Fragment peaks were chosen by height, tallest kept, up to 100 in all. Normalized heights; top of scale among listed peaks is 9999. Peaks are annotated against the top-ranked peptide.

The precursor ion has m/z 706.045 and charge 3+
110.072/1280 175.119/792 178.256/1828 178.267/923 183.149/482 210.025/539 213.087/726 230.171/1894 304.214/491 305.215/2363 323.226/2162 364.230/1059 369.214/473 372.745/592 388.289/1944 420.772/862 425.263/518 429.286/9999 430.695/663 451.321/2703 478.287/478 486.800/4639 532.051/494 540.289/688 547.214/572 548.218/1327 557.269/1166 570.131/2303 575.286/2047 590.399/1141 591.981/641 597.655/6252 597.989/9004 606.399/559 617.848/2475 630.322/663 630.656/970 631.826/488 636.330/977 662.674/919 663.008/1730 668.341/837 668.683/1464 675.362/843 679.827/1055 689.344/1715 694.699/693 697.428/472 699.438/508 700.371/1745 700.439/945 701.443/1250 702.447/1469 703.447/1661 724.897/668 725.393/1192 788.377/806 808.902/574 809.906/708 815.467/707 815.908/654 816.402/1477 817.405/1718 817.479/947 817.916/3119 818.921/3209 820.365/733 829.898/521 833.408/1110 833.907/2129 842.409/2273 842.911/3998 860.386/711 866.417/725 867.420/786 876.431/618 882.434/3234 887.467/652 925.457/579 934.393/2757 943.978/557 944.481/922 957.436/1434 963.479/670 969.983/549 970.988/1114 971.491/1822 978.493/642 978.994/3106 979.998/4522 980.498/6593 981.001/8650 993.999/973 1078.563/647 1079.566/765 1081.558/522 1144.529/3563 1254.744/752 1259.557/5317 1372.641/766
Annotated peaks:
m/z 451.321: y1
m/z 304.214: y2(2+)
m/z 372.745: y3(2+)
m/z 429.286: y4(2+)
m/z 486.800: y5(2+)
m/z 617.848: y7(2+)
m/z 675.362: y8(2+)
m/z 724.897: y9(2+)
m/z 597.655: y12(3+)
m/z 668.341: b6
m/z 882.434: b8
m/z 1144.529: b10
m/z 1259.557: b11
m/z 1372.641: b12
m/z 833.408: b14(2+)
m/z 590.399: y2-NH3
m/z 364.230: y3-NH3(2+)
m/z 420.772: y4-NH3(2+)
m/z 478.287: y5-NH3(2+)
m/z 887.467: y12-NH3(2+)
m/z 944.481: y13-H2O(2+)
m/z 183.149: a2
m/z 700.371: precursor-NH3(3+)
m/z 110.072: imm. H
m/z 305.215: intact tag
m/z 597.989: y12(3+) 13C
m/z 833.907: b14(2+) 13C
Possible identities:
* IPDGERVDFDDIHRK[TMTpro] (confident)
PTMs: a TMTpro tag on K15; Molecular formula: C86[13C]7H147N25[15N]2O29; Theoretical neutral mass: 2115.1034 Da; Cleavages seen: 9 of 14; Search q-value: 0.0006; From protein: Troponin T, cardiac muscle (Tnnt2, P50752); Location: 92-106; Taxon: Mus musculus; Order taken from the database: I1-D3, G4-R6, F9-D10

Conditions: Source species: Mus musculus. Conditions of this sample: material: heart. Cleavage enzyme: trypsin. Run on Orbitrap Fusion Lumos, fragmented with HCD.